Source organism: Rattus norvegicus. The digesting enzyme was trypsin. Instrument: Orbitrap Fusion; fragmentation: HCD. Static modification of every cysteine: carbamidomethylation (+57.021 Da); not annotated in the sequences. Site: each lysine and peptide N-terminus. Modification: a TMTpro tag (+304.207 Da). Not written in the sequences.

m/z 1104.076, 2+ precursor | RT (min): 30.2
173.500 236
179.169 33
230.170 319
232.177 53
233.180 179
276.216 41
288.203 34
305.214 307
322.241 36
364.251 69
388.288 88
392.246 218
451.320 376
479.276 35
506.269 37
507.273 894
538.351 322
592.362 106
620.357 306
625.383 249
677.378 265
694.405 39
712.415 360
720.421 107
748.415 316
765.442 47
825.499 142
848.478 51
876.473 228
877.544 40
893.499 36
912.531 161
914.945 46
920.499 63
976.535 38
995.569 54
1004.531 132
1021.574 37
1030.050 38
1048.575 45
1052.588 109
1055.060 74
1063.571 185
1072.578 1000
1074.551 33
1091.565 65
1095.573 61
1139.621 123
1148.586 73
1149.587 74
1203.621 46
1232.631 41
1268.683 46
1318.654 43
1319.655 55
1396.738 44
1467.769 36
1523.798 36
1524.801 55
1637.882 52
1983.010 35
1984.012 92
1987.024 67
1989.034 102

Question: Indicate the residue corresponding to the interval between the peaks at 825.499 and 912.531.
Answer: Observed 87.032, residue mass 87.032, matched to serine (S).

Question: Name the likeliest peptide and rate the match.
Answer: SDIGAQQSGM(+15.99)SLSSSK
Posterior probability: 99%

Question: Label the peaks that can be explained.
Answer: 507.273 [b2] | 451.320 [y1] | 712.415 [y4] | 538.351 [y2] | 748.415 [b5] | 305.214 [tag ion] | 620.357 [b3] | 677.378 [b4] | 625.383 [y3] | 876.473 [b6] | 392.246 [b1] | 1063.571 [a8] | 912.531 [y6] | 825.499 [y5] | 1004.531 [b7] | 1139.621 [y9-64] | 1052.588 [y8-64] | 720.421 [a5] | 592.362 [a3] | 1149.587 [b9 iso1] | 1148.586 [b9] | 364.251 [a1] | 1091.565 [b8] | 1095.573 [precursor-17^2+] | 1524.801 [y13-64 iso1] | 1319.655 [b11-64 iso1] | 995.569 [y7-64] | 848.478 [a6] | 1203.621 [y9] | 1318.654 [b11-64] | 694.405 [y4-18] | 976.535 [a7] | 1523.798 [y13-64] | 479.276 [a2]